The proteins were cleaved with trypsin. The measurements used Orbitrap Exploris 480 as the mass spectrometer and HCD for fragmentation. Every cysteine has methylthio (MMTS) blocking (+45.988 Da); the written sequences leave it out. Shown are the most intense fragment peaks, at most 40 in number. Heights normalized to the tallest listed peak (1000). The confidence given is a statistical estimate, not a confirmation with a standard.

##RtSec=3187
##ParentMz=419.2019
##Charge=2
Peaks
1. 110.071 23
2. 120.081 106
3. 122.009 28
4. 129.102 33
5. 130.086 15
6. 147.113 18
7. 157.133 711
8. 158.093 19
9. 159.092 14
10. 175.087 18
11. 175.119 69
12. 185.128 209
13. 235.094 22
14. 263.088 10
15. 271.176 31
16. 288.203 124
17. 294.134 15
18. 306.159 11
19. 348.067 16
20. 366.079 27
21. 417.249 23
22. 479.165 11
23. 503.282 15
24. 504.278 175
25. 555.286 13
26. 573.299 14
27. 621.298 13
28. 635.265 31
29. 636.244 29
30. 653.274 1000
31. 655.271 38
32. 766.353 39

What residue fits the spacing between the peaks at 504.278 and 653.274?
Delta = 148.996; match: cysteine (C) with methylthio (MMTS) blocking (residue mass 148.997).

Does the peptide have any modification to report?
No reportable modification.

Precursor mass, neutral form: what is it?
That works out to 836.389 Da: (m/z − 1.00728) × 2.

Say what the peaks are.
157.133 a2, 158.093 y1-NH3, 175.119 y1, 185.128 b2, 235.094 internal-LC-CO, 263.088 internal-LC, 271.176 y2-NH3, 288.203 y2, 348.067 internal-CSE-H2O, 366.079 internal-CSE, 417.249 y3, 479.165 internal-LCSE, 504.278 y4, 635.265 y5-H2O, 636.244 y5-NH3, 653.274 y5, 766.353 y6

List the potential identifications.
ALCSELR, probability 99%

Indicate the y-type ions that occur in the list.
y1, y2, y3, y4, y5 and y6.